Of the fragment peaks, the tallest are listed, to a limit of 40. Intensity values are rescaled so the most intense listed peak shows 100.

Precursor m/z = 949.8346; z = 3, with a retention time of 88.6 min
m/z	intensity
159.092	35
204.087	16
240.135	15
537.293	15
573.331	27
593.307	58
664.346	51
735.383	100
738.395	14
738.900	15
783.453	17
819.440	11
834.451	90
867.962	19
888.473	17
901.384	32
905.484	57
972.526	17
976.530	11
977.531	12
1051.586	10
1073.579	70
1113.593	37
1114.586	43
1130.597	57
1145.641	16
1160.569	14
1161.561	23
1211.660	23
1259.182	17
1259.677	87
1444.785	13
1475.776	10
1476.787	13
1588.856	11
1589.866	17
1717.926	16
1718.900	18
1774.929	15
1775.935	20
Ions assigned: 593.307: y5, 664.346: y6, 735.383: y7, 834.451: y8, 905.484: y9, 976.530: y10, 1073.579: y11, 537.293: y11++, 1130.597: y12, 819.440: y17++, 867.962: y18++, 1259.182: y25++, 1113.593: b10, 1475.776: b14, 738.395: b14++, 1588.856: b15, 1717.926: b16, 1774.929: b17, 888.473: y9-NH3, 240.135: internal PAA, 159.092: imm. W, 738.900: b14++ iso1, 977.531: y10 iso1, 1476.787: b14 iso1, 1589.866: b15 iso1, 1775.935: b17 iso1
Assignment: SGWPGYVRPLPPPAIEGPAAVAAPAYSR [0.90]
PTMs: none
Chemical formula: C133H199N35O35
Explained intensity: 69%
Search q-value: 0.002
Specificity: one end was not made by the enzyme
Stretches of unproven order: S1-W3, P4-L10, P12-A14, P24-R28

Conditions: Organism of origin: Sus scrofa. Experimental condition: material: vocal fold; treatment: decellularized. Digestion of the proteins employed trypsin. The instrument was Orbitrap Fusion.